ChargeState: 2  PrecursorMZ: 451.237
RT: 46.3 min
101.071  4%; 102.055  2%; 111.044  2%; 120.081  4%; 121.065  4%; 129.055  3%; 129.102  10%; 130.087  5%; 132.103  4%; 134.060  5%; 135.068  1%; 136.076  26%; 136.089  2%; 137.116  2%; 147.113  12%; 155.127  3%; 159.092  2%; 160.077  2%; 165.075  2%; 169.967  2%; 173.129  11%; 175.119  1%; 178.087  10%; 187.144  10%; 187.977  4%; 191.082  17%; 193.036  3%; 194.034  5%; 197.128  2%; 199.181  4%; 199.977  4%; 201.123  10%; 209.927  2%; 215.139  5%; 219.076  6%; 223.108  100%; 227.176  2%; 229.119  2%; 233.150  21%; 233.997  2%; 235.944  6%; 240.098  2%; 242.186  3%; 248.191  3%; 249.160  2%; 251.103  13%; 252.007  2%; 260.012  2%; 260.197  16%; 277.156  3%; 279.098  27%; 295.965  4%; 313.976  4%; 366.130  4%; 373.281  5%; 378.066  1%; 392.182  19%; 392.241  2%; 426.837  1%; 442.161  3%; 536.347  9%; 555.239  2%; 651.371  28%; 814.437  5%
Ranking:
1. SYDYLLK: 99%
PTMs: none | Chemical formula: C43H64N8O13 | Cleavages seen: 6 of 6 | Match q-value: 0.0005 | Source protein: Ras-related protein Rab-40C (RAB40C, Q96S21) | Protein positions: 10-16 | Neutral mass: 900.459 Da
Interpreted peaks:
m/z 129.102: y1-H2O
m/z 130.087: y1-NH3
m/z 136.076: immonium Y
m/z 147.113: y1
m/z 199.181: int(LL-CO)
m/z 223.108: a2
m/z 227.176: int(LL)
m/z 242.186: y2-H2O
m/z 249.160: int(YL-CO)
m/z 251.103: b2
m/z 260.197: y2
m/z 277.156: int(YL)
m/z 279.098: int(YD)
m/z 366.130: b3
m/z 373.281: y3
m/z 392.182: int(DYL)
m/z 442.161: int(YDY)
m/z 536.347: y4
m/z 651.371: y5
m/z 814.437: y6

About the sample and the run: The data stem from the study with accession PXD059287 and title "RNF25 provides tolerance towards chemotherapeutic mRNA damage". The biological source of the sample is Homo sapiens. Experimental condition: strain: HAP1; material: cells; dose: 5 µM; time: 4 hours; extract: diGly (ubiquitin remnant) peptide enrichment. The digest was prepared with trypsin. Spectra were acquired by HCD fragmentation; the instrument was Q Exactive Plus.